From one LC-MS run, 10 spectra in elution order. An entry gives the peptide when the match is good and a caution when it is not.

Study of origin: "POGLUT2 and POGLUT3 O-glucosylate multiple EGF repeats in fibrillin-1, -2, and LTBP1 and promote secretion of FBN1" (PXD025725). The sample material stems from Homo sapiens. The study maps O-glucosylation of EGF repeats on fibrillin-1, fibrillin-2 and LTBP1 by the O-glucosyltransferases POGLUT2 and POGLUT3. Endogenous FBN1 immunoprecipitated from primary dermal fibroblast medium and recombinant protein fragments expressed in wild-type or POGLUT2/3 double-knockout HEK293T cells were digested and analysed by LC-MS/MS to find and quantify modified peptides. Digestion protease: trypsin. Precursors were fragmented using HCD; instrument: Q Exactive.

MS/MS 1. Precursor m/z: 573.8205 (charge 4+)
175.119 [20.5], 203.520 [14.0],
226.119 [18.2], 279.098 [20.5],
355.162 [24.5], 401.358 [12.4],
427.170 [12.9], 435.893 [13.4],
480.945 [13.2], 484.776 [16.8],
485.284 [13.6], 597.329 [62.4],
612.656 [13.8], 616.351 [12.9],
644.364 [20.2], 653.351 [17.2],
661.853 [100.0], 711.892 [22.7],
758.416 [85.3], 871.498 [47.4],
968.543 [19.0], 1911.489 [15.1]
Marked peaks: 175.119 is y1 +R | 758.416 is y6 | 871.498 is y7 +L | 968.543 is b8 | 484.776 is b8^2+ | 597.329 is b10^2+ +PQ | 661.853 is b11^2+ +E | 653.351 is b5-17 | 226.119 is PQ internal | 355.162 is PQE internal
Top hit: [Carbamidomethyl]-HPIKHQGLPQEVLNENLLR
Reliability: very low, 10%
Runners-up: HPIKH[Carbamidomethyl]QGLPQEVLNENLLR (very low, 10%); H[Carbamidomethyl]PIKHQGLPQEVLNENLLR (very low, 10%); HPIK[Carbamidomethyl]HQGLPQEVLNENLLR (very low, 5%)
Too few site-determining ions to place the modification firmly.

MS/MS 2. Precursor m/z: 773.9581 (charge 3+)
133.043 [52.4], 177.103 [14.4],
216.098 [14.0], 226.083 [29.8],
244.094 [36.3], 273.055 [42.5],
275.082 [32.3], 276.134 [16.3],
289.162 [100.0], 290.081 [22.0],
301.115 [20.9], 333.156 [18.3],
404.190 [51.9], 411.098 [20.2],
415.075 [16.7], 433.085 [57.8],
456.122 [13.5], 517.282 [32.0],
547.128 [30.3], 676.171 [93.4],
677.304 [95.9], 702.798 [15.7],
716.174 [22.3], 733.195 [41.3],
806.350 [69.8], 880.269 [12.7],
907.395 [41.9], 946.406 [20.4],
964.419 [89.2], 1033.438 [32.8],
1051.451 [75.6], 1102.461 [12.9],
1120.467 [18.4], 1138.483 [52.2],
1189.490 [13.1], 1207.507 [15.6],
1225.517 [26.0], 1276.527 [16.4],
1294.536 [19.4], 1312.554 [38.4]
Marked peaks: 289.162 is y2 +NR | 404.190 is y3 +D | 677.304 is y5 +C[Carbamidomethyl]L | 806.350 is y6 +E | 907.395 is y7 +T | 964.419 is y8 +G | 1051.451 is y9 +S | 1138.483 is y10 +S | 1225.517 is y11 +S | 1312.554 is y12 +S | 273.055 is b2 +C[Pyro-carbamidomethyl]E | 433.085 is b3 +C[Carbamidomethyl] | 547.128 is b4 +N | 676.171 is b5 +E | 733.195 is b6 +G | 880.269 is b7 +F | 946.406 is y8-18 | 1033.438 is y9-18 | 1120.467 is y10-18 | 1207.507 is y11-18 | 1294.536 is y12-18 | 415.075 is b3-18 | 716.174 is b6-17 | 216.098 is QS internal | 226.083 is NE-18 internal | 244.094 is NE internal | 275.082 is C[Carbamidomethyl]N internal | 276.134 is FQ internal | 290.081 is EC[Carbamidomethyl] internal | 301.115 is NEG internal | 333.156 is GFQ internal | 133.043 is immonium C(cam)
Top hit: C[Pyro-carbamidomethyl]EC[Carbamidomethyl]NEGFQSSSSGTEC[Carbamidomethyl]LDNR
Reliability: medium, 75%
Runners-up: -

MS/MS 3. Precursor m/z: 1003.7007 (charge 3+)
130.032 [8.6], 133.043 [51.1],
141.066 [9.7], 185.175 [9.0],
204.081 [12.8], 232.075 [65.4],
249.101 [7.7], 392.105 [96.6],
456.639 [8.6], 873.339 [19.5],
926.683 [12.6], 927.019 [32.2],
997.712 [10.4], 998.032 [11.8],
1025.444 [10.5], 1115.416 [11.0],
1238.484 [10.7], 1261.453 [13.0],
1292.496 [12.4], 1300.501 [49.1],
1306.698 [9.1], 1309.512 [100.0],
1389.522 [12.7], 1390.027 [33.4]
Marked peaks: 1025.444 is y9 | 1115.416 is y19^2+ | 1309.512 is y23^2+ | 873.339 is y23^3+ | 1389.522 is y24^2+ +C[Carbamidomethyl] | 926.683 is y24^3+ | 232.075 is b2 +C[Carbamidomethyl]A | 392.105 is b3 +C[Carbamidomethyl] | 1300.501 is y23-18^2+ | 133.043 is a1 | 204.081 is a2 | 997.712 is precursor-18^3+ | 998.032 is precursor-17^3+ | 927.019 is y24^3+ iso1 | 1390.027 is y24^2+ iso1
Top hit: C[Carbamidomethyl]AC[Carbamidomethyl]PSGFSFDQFSSAC[Carbamidomethyl]HDVNEC[Carbamidomethyl]SSSK with a calcium ion in place of two protons (+37.947 Da) (unlocalised)
Reliability: low, 40%
Runners-up: -

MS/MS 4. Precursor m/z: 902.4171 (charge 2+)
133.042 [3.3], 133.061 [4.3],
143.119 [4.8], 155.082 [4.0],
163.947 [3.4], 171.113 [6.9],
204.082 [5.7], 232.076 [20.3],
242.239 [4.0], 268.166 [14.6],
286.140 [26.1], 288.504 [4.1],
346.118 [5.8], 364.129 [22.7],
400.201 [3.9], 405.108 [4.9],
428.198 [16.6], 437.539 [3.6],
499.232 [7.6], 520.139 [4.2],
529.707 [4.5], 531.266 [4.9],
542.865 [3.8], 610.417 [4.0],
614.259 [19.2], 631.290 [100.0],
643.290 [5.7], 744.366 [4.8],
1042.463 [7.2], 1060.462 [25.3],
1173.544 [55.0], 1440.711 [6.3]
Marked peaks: 133.061 is y1 +N | 364.129 is y3 +C[Carbamidomethyl]A | 631.290 is y6 +PGI | 744.366 is y7 +I | 171.113 is b2 +AV | 286.140 is b3 +D | 643.290 is b6 +IDE | 1060.462 is b9 +C[Carbamidomethyl]KE | 1173.544 is b10 +I | 1440.711 is b13 +PGI | 346.118 is y3-18 | 614.259 is y6-17 | 1042.463 is b9-18 | 143.119 is a2 | 155.082 is PG internal | 204.082 is C[Carbamidomethyl]A-28 internal | 232.076 is C[Carbamidomethyl]A internal | 268.166 is IPG internal | 405.108 is DEC[Carbamidomethyl] internal | 428.198 is PGIC[Carbamidomethyl] internal | 499.232 is PGIC[Carbamidomethyl]A internal | 133.042 is immonium C(cam)
Top hit: AVDIDEC[Carbamidomethyl]KEIPGIC[Carbamidomethyl]AN
Reliability: fairly high, 90%
Runners-up: -

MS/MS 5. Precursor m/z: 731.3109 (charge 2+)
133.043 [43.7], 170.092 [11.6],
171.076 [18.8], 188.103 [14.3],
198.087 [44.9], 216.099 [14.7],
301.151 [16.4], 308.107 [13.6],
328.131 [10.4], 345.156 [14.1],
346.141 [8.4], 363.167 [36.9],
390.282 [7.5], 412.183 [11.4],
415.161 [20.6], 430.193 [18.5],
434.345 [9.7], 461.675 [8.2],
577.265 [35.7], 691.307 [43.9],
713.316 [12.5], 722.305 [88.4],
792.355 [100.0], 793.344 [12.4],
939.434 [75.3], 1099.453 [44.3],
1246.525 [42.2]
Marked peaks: 301.151 is y3 +N[Ammonia-loss]GK | 430.193 is y4 +E | 577.265 is y5 +F | 691.307 is y6 +N | 792.355 is y7 +T | 939.434 is y8 +F | 1099.453 is y9 +C[Carbamidomethyl] | 1246.525 is y10 +F | 216.099 is b2 +QS | 363.167 is b3 +F | 412.183 is y4-18 | 198.087 is b2-18 | 345.156 is b3-18 | 346.141 is b3-17 | 188.103 is a2 | 722.305 is precursor-18^2+ | 308.107 is FC[Carbamidomethyl] internal | 133.043 is immonium C(cam)
Top hit: QSFC[Carbamidomethyl]FTNFEN[Ammonia-loss]GK
Reliability: medium, 75%
Runners-up: -

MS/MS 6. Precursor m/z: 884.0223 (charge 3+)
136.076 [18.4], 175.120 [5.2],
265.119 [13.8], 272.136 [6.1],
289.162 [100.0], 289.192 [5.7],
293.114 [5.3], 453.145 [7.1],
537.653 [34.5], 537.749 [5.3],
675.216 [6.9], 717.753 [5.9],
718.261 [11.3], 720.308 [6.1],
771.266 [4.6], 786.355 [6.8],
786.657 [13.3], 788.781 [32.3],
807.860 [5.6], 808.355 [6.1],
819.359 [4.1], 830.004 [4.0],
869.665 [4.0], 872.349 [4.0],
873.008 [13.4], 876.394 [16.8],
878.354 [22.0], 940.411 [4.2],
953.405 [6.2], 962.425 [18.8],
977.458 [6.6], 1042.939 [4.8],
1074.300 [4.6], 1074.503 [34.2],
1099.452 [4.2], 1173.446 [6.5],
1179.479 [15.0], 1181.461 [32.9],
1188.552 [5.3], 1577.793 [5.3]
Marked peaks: 175.120 is y1 +R | 289.162 is y2 +N | 720.308 is y6 | 876.394 is y8 +GV | 977.458 is y9 +T | 1074.503 is y10 +P | 537.749 is y10^2+ | 1188.552 is y11 +N | 962.425 is y17^2+ | 1099.452 is y19^2+ +NC[Carbamidomethyl] | 1179.479 is y20^2+ +C[Carbamidomethyl] | 786.657 is y20^3+ | 293.114 is b2 +YE | 453.145 is b3 +C[Carbamidomethyl] | 1074.300 is b8 | 272.136 is y2-17 | 953.405 is y17-18^2+ | 265.119 is a2 | 878.354 is precursor-17^3+ | 136.076 is immonium Y
Top hit: YEC[Carbamidomethyl]NC[Carbamidomethyl]PPDFQLNPTGVGC[Carbamidomethyl]VDNR with a calcium ion in place of two protons (+37.947 Da); the site is not settled
Reliability: fairly high, 90%
Runners-up: -

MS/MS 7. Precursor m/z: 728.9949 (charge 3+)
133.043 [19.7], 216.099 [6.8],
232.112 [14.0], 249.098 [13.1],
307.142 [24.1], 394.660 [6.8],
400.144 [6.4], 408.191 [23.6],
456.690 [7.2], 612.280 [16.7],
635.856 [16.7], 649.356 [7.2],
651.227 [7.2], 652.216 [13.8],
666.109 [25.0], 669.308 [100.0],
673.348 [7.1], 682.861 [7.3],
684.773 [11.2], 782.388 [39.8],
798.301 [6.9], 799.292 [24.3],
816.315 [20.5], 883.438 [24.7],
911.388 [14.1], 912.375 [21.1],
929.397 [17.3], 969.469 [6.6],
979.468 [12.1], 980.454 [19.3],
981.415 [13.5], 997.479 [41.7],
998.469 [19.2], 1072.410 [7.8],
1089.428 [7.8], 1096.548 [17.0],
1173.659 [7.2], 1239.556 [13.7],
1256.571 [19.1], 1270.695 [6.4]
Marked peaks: 307.142 is y2 +C[Carbamidomethyl]K | 408.191 is y3 +T | 612.280 is y5 +GF | 669.308 is y6 +G | 782.388 is y7 +I | 883.438 is y8 +T | 997.479 is y9 +N | 1096.548 is y10 +V | 1256.571 is y11 +C[Carbamidomethyl] | 816.315 is b6 | 929.397 is b7 +L | 1089.428 is b8 +C[Carbamidomethyl] | 979.468 is y9-18 | 980.454 is y9-17 | 1239.556 is y11-17 | 249.098 is b2-17 | 651.227 is b5-18 | 652.216 is b5-17 | 798.301 is b6-18 | 799.292 is b6-17 | 400.144 is b6-17^2+ | 911.388 is b7-18 | 912.375 is b7-17 | 456.690 is b7-17^2+ | 1072.410 is b8-17 | 216.099 is NT internal | 133.043 is immonium C(cam)
Top hit: QHN[Deamidated]C[Carbamidomethyl]QFLC[Carbamidomethyl]VNTIGGFTC[Carbamidomethyl]K
Reliability: medium, 75%
Runners-up: QHNC[Carbamidomethyl]Q[Deamidated]FLC[Carbamidomethyl]VNTIGGFTC[Carbamidomethyl]K (very low, 20%)
Too few site-determining ions to place the modification firmly.

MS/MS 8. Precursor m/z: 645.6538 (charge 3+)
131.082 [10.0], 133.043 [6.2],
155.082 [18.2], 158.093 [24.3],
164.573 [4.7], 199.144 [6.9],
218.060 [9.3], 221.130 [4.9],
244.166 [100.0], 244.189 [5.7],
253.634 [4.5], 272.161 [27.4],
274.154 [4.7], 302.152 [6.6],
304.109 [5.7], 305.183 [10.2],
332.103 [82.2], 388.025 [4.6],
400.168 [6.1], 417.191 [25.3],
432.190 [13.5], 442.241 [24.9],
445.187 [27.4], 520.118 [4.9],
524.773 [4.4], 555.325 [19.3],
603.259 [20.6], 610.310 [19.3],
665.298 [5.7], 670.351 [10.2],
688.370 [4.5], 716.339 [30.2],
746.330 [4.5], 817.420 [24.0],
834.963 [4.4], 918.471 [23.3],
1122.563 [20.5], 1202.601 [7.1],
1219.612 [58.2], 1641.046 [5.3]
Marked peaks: 305.183 is y3 +TGK | 442.241 is y4 +H | 555.325 is y5 +I | 670.351 is y6 +D | 817.420 is y7 +F | 918.471 is y8 +T | 1122.563 is y10 +GF | 1219.612 is y11 +P | 610.310 is y11^2+ | 272.161 is b2 +[Carbamidomethyl]-TI | 432.190 is b3 +C[Carbamidomethyl] | 603.259 is b5 +GN | 716.339 is b6 +I | 1202.601 is y11-17 | 131.082 is a1 | 244.166 is a2 | 155.082 is PG internal | 218.060 is C[Carbamidomethyl]G internal | 302.152 is PGF internal | 332.103 is C[Carbamidomethyl]GN internal | 445.187 is IC[Carbamidomethyl]GN internal | 665.298 is PGFTFD internal | 133.043 is immonium C(cam)
Top hit: [Carbamidomethyl]-TIC[Carbamidomethyl]GNIPGFTFDIHTGK
Reliability: medium, 70%
Runners-up: -

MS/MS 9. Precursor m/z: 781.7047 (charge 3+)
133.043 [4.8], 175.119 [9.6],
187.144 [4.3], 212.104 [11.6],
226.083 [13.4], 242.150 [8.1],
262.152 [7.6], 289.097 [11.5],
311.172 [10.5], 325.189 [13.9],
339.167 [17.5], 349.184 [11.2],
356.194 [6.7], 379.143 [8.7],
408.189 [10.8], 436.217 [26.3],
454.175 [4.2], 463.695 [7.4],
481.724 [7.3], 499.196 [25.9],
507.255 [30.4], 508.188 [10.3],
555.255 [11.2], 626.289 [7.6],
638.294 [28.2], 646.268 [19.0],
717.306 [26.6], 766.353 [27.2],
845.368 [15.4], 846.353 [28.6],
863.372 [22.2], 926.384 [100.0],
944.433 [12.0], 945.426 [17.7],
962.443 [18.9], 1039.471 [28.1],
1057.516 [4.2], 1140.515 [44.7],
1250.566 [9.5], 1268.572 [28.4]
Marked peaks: -
Top hit: none found

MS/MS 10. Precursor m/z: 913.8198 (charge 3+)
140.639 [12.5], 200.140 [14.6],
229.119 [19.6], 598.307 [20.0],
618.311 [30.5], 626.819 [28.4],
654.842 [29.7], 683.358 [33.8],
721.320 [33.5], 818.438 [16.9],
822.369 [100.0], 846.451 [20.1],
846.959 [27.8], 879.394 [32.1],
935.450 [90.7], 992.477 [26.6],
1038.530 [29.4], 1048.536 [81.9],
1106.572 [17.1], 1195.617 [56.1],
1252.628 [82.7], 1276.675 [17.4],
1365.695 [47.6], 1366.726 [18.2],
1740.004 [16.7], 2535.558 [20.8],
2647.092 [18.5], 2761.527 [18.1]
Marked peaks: 721.320 is y6 | 822.369 is y7 +T | 935.450 is y8 +L | 1048.536 is y9 +L | 229.119 is b2 +DL | 1038.530 is b8 | 1252.628 is b10 +VD | 626.819 is b10^2+ | 1365.695 is b11 +L | 683.358 is b11^2+ | 846.451 is b14^2+ +VNL | 846.959 is b14^2+ iso1
Top hit: DLLLH[Carbamidomethyl]EPYVDLVNLLLTC[Carbamidomethyl]GEEVK
Reliability: very low, 30%
Runners-up: DLLLHE[Carbamidomethyl]PYVDLVNLLLTC[Carbamidomethyl]GEEVK (very low, 5%)
Too few site-determining ions to place the modification firmly.